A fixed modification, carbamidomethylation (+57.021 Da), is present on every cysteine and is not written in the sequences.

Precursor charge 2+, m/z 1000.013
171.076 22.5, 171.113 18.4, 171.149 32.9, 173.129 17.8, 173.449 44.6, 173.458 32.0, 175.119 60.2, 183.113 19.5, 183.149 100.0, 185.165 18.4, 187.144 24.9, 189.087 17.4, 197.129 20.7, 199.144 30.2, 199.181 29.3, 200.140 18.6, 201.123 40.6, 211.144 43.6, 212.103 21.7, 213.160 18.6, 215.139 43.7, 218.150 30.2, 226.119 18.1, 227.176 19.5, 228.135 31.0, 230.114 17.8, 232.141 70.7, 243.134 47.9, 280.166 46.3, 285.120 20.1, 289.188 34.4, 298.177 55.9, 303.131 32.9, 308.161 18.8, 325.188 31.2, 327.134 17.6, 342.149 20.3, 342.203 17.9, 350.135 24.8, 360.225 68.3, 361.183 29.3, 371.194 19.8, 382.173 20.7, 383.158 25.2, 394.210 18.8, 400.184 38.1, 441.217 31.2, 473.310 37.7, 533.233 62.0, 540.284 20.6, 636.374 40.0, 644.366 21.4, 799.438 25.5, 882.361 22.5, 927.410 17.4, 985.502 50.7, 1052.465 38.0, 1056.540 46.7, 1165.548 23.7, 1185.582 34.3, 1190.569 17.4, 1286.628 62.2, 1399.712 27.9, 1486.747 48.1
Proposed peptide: STNPISLTEAGEYYIAAAK
P(correct): 90%
Lower-ranked matches: none close
Modified residues: none | Calculated monoisotopic mass: 1997.9946 Da | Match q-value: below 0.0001 | From protein: Transcriptional regulator, LysR family (HMPREF0397_0246, D5RAL1)
Fragment ions: y4 = 360.225; y12 = 1286.628; int PIS = 298.177; y9 = 985.502; y14 = 1486.747; y10 = 1056.540; int PIS-H2O = 280.166; y2-NH3 = 201.123; y6 = 636.374; b4 = 400.184; y5 = 473.310; y3 = 289.188; y11 = 1185.582; b3 = 303.131; int NPI = 325.188; y2 = 218.150; y13 = 1399.712; y7 = 799.438; b4-NH3 = 383.158; int GEY = 350.135; b2-H2O = 171.076; b4-H2O = 382.173; b3-H2O = 285.120; y2-H2O = 200.140; b2 = 189.087

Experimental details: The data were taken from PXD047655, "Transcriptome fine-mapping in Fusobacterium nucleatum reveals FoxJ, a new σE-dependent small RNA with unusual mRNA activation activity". Species sampled: Fusobacterium nucleatum subsp. nucleatum ATCC 23726. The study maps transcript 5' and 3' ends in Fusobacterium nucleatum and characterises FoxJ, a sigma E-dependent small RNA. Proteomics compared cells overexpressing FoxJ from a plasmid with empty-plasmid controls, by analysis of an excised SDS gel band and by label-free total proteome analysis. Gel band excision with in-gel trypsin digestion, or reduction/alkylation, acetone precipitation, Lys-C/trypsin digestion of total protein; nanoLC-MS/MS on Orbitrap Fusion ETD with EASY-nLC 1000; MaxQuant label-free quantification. Sample details: strain: ATCC 23726; material: cells; genome: NZ_CP028109.1. Enzyme used for proteolysis: trypsin. MS2 spectra: HCD, acquired on Orbitrap Fusion.